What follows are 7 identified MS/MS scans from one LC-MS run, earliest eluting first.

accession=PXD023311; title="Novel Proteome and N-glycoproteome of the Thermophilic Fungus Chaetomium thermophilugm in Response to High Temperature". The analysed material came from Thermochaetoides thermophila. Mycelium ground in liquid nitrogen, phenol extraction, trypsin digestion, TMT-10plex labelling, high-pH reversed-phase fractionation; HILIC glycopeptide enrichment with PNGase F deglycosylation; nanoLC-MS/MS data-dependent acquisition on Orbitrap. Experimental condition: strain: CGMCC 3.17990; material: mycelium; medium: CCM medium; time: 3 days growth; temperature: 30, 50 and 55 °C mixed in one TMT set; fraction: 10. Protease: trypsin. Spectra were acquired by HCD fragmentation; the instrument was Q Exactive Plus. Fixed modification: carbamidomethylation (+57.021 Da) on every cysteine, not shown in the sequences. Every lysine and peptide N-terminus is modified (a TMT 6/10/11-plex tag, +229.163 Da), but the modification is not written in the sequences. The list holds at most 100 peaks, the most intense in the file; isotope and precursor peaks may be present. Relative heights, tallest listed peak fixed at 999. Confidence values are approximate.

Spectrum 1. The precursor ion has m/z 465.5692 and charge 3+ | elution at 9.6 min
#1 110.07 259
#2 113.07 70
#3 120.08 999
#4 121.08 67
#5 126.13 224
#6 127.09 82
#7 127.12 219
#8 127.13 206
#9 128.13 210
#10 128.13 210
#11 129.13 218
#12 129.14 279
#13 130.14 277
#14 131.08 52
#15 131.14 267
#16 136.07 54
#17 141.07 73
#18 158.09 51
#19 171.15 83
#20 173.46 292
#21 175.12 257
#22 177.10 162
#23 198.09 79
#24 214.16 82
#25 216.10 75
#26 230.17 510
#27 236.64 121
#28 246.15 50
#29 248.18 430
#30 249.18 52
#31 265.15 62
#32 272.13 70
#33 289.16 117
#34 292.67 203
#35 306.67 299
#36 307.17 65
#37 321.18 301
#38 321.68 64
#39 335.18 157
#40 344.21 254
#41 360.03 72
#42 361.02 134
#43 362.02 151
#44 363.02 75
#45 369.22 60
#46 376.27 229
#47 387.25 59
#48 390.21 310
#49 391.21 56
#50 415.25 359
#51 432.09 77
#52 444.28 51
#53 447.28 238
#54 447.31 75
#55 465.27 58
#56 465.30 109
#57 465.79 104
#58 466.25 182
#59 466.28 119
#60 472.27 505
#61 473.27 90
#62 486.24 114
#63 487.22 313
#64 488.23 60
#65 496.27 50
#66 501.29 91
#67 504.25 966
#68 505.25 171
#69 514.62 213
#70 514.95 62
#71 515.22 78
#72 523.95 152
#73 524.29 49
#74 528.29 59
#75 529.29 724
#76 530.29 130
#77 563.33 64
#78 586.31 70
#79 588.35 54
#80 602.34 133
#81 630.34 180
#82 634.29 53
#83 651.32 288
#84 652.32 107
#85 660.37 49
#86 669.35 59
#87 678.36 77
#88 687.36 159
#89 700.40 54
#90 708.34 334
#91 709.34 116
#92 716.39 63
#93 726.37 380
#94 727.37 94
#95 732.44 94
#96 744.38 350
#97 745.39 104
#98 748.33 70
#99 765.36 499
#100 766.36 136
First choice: NAGGTGGFNTNR
Conf.: 0.99
What each peak is: {"175.12": "y1", "289.16": "y2", "390.21": "y3", "504.25": "y4", "651.32": "y5", "708.34": "y6", "765.36": "y7", "344.21": "b1", "415.25": "b2", "472.27": "b3", "529.29": "b4", "630.34": "b5", "687.36": "b6", "744.38": "b7", "158.09": "y1-NH3", "272.13": "y2-NH3", "486.24": "y4-H2O", "487.22": "y4-NH3", "634.29": "y5-NH3", "748.33": "y7-NH3", "669.35": "b6-H2O", "726.37": "b7-H2O", "387.25": "a2", "501.29": "a4", "602.34": "a5", "716.39": "a7", "198.09": "int NT-H2O", "216.10": "int NT", "120.08": "imm(F)", "230.17": "whole tag", "126.13": "reporter", "127.12": "reporter", "127.13": "reporter", "128.13": "reporter", "128.13": "reporter", "129.13": "reporter", "129.14": "reporter", "130.14": "reporter", "131.14": "reporter", "121.08": "imm(F)+i", "391.21": "y3+i", "473.27": "b3+i", "488.23": "y4-NH3+i", "505.25": "y4+i", "530.29": "b4+i", "652.32": "y5+i", "709.34": "y6+i", "727.37": "b7-H2O+i", "745.39": "b7+i", "766.36": "y7+i"}

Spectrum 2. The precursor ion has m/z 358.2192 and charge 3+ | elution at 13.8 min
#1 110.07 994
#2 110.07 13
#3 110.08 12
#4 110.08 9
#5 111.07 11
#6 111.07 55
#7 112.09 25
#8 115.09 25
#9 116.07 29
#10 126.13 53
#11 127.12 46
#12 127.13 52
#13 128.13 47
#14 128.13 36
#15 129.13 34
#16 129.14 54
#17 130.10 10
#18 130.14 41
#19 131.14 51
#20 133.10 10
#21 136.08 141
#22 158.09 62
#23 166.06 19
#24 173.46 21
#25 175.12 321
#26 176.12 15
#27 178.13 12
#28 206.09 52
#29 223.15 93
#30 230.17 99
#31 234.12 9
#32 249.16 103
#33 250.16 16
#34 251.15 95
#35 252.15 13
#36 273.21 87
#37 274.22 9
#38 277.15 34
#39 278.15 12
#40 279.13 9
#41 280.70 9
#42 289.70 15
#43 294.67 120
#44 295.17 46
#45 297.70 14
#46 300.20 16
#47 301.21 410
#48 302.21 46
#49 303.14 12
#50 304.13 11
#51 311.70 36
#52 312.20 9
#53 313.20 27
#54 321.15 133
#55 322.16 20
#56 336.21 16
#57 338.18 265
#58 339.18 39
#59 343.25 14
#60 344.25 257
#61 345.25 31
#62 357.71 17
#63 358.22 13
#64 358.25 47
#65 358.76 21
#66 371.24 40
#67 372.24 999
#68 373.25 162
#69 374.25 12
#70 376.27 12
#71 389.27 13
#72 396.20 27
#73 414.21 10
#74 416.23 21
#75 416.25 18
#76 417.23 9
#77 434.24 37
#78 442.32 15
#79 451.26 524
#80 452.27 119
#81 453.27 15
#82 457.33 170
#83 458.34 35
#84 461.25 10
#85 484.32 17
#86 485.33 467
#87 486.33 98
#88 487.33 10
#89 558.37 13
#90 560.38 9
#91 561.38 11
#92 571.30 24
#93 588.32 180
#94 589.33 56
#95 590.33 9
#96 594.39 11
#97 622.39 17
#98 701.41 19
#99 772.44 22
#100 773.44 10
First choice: AAIHLYR
Conf.: 0.99
What each peak is: {"175.12": "y1", "338.18": "y2", "451.26": "y3", "588.32": "y4", "294.67": "y4(2+)", "701.41": "y5", "772.44": "y6", "301.21": "b1", "372.24": "b2", "485.33": "b3", "622.39": "b4", "311.70": "b4(2+)", "158.09": "y1-NH3", "321.15": "y2-NH3", "434.24": "y3-NH3", "571.30": "y4-NH3", "273.21": "a1", "344.25": "a2", "457.33": "a3", "594.39": "a4", "358.22": "precursor(3+)", "223.15": "int IH-CO", "249.16": "int LY-CO", "251.15": "int IH", "277.15": "int LY", "414.21": "int HLY", "110.07": "imm(H)", "112.09": "imm(R-NH3)", "136.08": "imm(Y)", "230.17": "whole tag", "126.13": "reporter", "127.12": "reporter", "127.13": "reporter", "128.13": "reporter", "128.13": "reporter", "129.13": "reporter", "129.14": "reporter", "130.14": "reporter", "131.14": "reporter", "176.12": "y1+i", "250.16": "int LY-CO+i", "252.15": "int IH+i", "274.22": "a1+i", "295.17": "y4(2+)+i", "302.21": "b1+i", "312.20": "b4(2+)+i", "322.16": "y2-NH3+i", "339.18": "y2+i", "345.25": "a2+i", "373.25": "b2+i", "374.25": "b2+2i", "452.27": "y3+i", "453.27": "y3+2i", "458.34": "a3+i", "486.33": "b3+i", "487.33": "b3+2i", "589.33": "y4+i", "590.33": "y4+2i", "773.44": "y6+i"}

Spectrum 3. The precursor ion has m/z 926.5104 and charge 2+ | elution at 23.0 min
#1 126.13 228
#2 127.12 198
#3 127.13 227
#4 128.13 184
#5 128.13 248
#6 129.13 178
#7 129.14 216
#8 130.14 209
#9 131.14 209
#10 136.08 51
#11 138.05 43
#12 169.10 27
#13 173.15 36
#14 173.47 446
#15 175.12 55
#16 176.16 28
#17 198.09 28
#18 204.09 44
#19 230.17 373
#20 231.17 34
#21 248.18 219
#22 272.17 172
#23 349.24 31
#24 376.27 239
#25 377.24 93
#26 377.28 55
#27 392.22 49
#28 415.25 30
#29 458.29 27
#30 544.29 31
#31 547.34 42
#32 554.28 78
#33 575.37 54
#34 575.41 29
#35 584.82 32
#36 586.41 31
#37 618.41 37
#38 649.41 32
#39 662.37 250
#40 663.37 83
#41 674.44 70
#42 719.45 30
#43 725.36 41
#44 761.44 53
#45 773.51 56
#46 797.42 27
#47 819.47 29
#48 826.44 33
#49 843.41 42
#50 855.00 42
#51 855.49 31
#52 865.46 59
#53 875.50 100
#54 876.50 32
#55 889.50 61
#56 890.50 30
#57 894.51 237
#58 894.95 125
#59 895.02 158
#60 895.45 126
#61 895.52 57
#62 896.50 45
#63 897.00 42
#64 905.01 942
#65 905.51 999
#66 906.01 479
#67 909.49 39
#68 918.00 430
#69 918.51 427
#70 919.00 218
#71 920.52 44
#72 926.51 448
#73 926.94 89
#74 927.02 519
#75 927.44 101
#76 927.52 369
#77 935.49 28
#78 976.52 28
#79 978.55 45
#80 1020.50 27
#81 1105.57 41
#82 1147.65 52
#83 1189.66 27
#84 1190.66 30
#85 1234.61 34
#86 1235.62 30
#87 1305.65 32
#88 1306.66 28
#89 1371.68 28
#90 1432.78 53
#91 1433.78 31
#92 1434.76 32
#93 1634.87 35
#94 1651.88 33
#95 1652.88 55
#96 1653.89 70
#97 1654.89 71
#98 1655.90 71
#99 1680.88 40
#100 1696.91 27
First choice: NAETM(+15.99)DLITIEK
Conf.: 0.90
What each peak is: {"376.27": "y1", "618.41": "y3", "719.45": "y4", "415.25": "b2", "544.29": "b3", "1020.50": "b7", "1234.61": "b9", "1189.66": "y8-H2O", "1190.66": "y8-NH3", "843.41": "b6-CH4SO", "894.51": "precursor-CH4SO(2+)", "918.00": "precursor-NH3(2+)", "926.51": "precursor(2+)", "230.17": "whole tag", "126.13": "reporter", "127.12": "reporter", "127.13": "reporter", "128.13": "reporter", "128.13": "reporter", "129.13": "reporter", "129.14": "reporter", "130.14": "reporter", "131.14": "reporter", "231.17": "whole tag+i", "377.28": "y1+i", "895.02": "precursor-CH4SO(2+)+i", "895.52": "precursor-CH4SO(2+)+2i", "918.51": "precursor-NH3(2+)+i", "919.00": "precursor-NH3(2+)+2i", "1235.62": "b9+i"}

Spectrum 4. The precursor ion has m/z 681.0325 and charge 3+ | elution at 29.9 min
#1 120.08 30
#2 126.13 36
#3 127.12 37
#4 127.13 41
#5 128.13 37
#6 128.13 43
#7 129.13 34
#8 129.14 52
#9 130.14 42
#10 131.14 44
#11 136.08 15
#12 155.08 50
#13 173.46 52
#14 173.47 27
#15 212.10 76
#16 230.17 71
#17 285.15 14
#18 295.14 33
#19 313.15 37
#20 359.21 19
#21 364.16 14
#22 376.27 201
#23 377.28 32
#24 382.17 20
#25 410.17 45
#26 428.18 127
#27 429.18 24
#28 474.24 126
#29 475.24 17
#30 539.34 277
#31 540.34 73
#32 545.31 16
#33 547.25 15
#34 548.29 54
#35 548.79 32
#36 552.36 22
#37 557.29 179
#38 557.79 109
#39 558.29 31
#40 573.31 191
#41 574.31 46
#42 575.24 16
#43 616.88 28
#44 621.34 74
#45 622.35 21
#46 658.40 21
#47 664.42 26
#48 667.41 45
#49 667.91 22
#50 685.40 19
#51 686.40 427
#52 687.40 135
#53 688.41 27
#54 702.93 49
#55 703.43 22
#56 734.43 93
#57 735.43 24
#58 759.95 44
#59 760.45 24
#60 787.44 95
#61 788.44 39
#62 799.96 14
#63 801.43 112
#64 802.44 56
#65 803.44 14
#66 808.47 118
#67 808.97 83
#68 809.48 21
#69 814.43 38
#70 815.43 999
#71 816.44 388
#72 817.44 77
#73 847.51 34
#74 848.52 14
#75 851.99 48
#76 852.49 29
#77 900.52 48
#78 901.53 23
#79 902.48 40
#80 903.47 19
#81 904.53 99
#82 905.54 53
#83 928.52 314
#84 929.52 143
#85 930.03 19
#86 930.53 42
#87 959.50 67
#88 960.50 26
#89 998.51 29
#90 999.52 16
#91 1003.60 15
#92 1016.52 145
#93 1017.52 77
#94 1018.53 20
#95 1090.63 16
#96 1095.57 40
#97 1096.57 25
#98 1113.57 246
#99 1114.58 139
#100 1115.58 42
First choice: EDVLEIPGGTDFYK
Conf.: 0.99
What each peak is: {"376.27": "y1", "539.34": "y2", "801.43": "y4", "902.48": "y5", "959.50": "y6", "1016.52": "y7", "1113.57": "y8", "557.29": "y8(2+)", "359.21": "b1", "474.24": "b2", "573.31": "b3", "815.43": "b5", "928.52": "b6", "998.51": "y7-H2O", "1095.57": "y8-H2O", "548.29": "y8-H2O(2+)", "545.31": "a3", "787.44": "a5", "900.52": "a6", "155.08": "int PG", "212.10": "int PGG", "313.15": "int PGGT", "428.18": "int PGGTD", "575.24": "int PGGTDF", "120.08": "imm(F)", "136.08": "imm(Y)", "230.17": "whole tag", "126.13": "reporter", "127.12": "reporter", "127.13": "reporter", "128.13": "reporter", "128.13": "reporter", "129.13": "reporter", "129.14": "reporter", "130.14": "reporter", "131.14": "reporter", "377.28": "y1+i", "429.18": "int PGGTD+i", "475.24": "b2+i", "540.34": "y2+i", "548.79": "y8-H2O(2+)+i", "557.79": "y8(2+)+i", "558.29": "y8(2+)+2i", "574.31": "b3+i", "788.44": "a5+i", "802.44": "y4+i", "803.44": "y4+2i", "816.44": "b5+i", "817.44": "b5+2i", "901.53": "a6+i", "903.47": "y5+i", "929.52": "b6+i", "930.53": "b6+2i", "960.50": "y6+i", "999.52": "y7-H2O+i", "1017.52": "y7+i", "1018.53": "y7+2i", "1096.57": "y8-H2O+i", "1114.58": "y8+i", "1115.58": "y8+2i"}

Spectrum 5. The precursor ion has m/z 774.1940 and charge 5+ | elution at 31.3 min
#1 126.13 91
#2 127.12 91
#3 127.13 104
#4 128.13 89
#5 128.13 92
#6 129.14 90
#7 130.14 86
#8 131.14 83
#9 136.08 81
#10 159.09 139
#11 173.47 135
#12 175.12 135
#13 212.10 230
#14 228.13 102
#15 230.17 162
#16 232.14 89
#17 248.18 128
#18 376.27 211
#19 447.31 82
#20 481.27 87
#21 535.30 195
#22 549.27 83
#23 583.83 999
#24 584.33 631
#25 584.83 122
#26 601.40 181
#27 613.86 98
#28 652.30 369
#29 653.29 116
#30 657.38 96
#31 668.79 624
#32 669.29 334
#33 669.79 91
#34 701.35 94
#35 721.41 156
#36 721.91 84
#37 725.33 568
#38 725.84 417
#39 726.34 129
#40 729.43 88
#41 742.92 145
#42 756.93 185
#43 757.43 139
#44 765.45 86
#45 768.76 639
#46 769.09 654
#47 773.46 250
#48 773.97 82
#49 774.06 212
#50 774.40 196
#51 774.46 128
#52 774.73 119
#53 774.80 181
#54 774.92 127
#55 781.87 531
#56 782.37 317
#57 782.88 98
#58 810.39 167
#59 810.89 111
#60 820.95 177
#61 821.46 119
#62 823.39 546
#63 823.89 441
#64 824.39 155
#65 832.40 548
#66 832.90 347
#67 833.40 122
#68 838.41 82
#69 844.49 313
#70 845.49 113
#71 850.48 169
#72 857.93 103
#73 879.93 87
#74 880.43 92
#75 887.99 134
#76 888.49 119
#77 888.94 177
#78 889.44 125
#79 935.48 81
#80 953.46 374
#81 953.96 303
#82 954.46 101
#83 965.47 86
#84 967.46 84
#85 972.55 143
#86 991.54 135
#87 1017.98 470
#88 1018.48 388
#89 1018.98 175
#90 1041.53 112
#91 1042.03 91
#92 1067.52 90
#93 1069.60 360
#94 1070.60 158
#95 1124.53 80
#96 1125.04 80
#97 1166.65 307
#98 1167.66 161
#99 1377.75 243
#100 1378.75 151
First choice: FCDPDRSNDLITIEEVNLEPNPPQAGDTLVIR
Conf.: 0.99
What each peak is: {"175.12": "y1", "601.40": "y5", "844.49": "y8", "972.55": "y9", "1069.60": "y10", "535.30": "y10(2+)", "1166.65": "y11", "583.83": "y11(2+)", "1377.75": "y13", "652.30": "b3", "668.79": "b9(2+)", "725.33": "b10(2+)", "781.87": "b11(2+)", "832.40": "b12(2+)", "888.94": "b13(2+)", "953.46": "b14(2+)", "1017.98": "b15(2+)", "1067.52": "b16(2+)", "1124.53": "b17(2+)", "823.39": "b12-H2O(2+)", "879.93": "b13-H2O(2+)", "212.10": "int PN", "228.13": "int NL", "230.17": "whole tag", "126.13": "reporter", "127.12": "reporter", "127.13": "reporter", "128.13": "reporter", "128.13": "reporter", "129.14": "reporter", "130.14": "reporter", "131.14": "reporter", "584.33": "y11(2+)+i", "584.83": "y11(2+)+2i", "653.29": "b3+i", "669.29": "b9(2+)+i", "669.79": "b9(2+)+2i", "725.84": "b10(2+)+i", "726.34": "b10(2+)+2i", "782.37": "b11(2+)+i", "782.88": "b11(2+)+2i", "823.89": "b12-H2O(2+)+i", "824.39": "b12-H2O(2+)+2i", "832.90": "b12(2+)+i", "833.40": "b12(2+)+2i", "845.49": "y8+i", "880.43": "b13-H2O(2+)+i", "889.44": "b13(2+)+i", "953.96": "b14(2+)+i", "954.46": "b14(2+)+2i", "1018.48": "b15(2+)+i", "1018.98": "b15(2+)+2i", "1070.60": "y10+i", "1125.04": "b17(2+)+i", "1167.66": "y11+i", "1378.75": "y13+i"}

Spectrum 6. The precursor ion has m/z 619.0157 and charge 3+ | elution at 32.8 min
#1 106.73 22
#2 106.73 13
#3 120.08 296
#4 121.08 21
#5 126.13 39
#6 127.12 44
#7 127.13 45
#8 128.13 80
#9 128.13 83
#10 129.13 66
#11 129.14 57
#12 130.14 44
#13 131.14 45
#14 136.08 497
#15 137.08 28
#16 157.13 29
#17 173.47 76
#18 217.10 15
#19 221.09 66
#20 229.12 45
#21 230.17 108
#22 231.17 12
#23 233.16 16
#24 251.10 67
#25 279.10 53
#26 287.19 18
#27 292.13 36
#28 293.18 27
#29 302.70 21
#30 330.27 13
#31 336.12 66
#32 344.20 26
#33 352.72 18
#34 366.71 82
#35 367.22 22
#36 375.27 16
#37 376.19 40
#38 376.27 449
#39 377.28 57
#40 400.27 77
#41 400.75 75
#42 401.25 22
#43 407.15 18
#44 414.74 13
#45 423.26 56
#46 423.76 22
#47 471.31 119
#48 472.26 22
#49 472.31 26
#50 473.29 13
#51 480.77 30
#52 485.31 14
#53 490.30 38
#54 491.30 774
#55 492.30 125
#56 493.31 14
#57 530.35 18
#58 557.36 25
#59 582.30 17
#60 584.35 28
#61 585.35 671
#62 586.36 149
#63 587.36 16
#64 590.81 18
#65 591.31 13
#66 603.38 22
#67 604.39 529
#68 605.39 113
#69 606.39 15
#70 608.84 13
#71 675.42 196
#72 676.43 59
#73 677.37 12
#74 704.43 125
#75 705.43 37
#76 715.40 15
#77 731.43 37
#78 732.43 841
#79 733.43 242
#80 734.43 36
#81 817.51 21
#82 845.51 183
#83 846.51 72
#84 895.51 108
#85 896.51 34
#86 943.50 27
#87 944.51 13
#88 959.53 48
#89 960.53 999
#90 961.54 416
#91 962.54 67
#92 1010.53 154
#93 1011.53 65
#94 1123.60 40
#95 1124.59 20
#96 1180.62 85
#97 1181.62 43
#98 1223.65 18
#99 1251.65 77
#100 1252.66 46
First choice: GLANFLDYGAIDK
Conf.: 0.99
What each peak is: {"376.27": "y1", "491.30": "y2", "604.39": "y3", "302.70": "y3(2+)", "675.42": "y4", "895.51": "y6", "1010.53": "y7", "287.19": "b1", "400.27": "b2", "471.31": "b3", "585.35": "b4", "732.43": "b5", "845.51": "b6", "960.53": "b7", "1123.60": "b8", "1180.62": "b9", "1251.65": "b10", "473.29": "y2-H2O", "715.40": "b5-NH3", "943.50": "b7-NH3", "557.36": "a4", "704.43": "a5", "817.51": "a6", "221.09": "int YG", "229.12": "int LD", "251.10": "int DY-CO", "279.10": "int DY", "292.13": "int YGA", "336.12": "int DYG", "376.19": "int FLD", "407.15": "int DYGA", "120.08": "imm(F)", "136.08": "imm(Y)", "230.17": "whole tag", "126.13": "reporter", "127.12": "reporter", "127.13": "reporter", "128.13": "reporter", "128.13": "reporter", "129.13": "reporter", "129.14": "reporter", "130.14": "reporter", "131.14": "reporter", "121.08": "imm(F)+i", "137.08": "imm(Y)+i", "231.17": "whole tag+i", "377.28": "y1+i", "472.31": "b3+i", "492.30": "y2+i", "493.31": "y2+2i", "586.36": "b4+i", "587.36": "b4+2i", "605.39": "y3+i", "606.39": "y3+2i", "676.43": "y4+i", "705.43": "a5+i", "733.43": "b5+i", "734.43": "b5+2i", "846.51": "b6+i", "896.51": "y6+i", "944.51": "b7-NH3+i", "961.54": "b7+i", "962.54": "b7+2i", "1011.53": "y7+i", "1124.59": "b8+i", "1181.62": "b9+i", "1252.66": "b10+i"}

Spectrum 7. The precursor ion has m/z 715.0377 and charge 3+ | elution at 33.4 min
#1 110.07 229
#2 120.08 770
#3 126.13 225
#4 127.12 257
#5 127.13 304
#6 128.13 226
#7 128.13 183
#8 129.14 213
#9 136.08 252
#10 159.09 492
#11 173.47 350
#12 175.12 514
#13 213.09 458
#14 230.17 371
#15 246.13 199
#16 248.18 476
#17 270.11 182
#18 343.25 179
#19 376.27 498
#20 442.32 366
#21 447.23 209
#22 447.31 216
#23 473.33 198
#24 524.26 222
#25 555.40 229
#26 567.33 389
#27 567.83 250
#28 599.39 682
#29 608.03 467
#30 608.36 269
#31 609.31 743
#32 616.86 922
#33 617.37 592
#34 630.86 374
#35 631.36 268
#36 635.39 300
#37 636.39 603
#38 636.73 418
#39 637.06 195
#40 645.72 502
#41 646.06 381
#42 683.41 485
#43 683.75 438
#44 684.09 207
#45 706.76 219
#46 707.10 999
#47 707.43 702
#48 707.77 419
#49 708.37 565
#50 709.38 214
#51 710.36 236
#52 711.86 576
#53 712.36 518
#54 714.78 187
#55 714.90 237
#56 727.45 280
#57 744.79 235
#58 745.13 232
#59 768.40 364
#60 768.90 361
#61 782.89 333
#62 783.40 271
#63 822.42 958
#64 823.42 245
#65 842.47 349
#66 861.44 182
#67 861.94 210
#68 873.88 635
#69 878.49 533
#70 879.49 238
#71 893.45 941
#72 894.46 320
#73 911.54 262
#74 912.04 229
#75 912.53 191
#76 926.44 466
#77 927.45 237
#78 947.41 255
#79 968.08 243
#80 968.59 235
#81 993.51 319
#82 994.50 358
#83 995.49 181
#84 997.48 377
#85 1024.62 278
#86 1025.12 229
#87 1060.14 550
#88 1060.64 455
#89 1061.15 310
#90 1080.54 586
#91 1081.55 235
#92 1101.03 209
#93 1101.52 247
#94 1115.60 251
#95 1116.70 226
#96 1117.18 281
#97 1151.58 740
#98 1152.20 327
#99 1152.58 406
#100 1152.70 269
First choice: YTDVNAVASDGWYLLAR
Conf.: 0.99
What each peak is: {"175.12": "y1", "635.39": "y5", "878.49": "y7", "993.51": "y8", "1080.54": "y9", "1151.58": "y10", "609.31": "b3", "708.37": "b4", "822.42": "b5", "893.45": "b6", "136.08": "imm(Y)", "159.09": "imm(W)", "230.17": "whole tag", "126.13": "reporter", "127.12": "reporter", "127.13": "reporter", "128.13": "reporter", "128.13": "reporter", "129.14": "reporter", "709.38": "b4+i", "823.42": "b5+i", "879.49": "y7+i", "894.46": "b6+i", "1081.55": "y9+i", "1152.58": "y10+i"}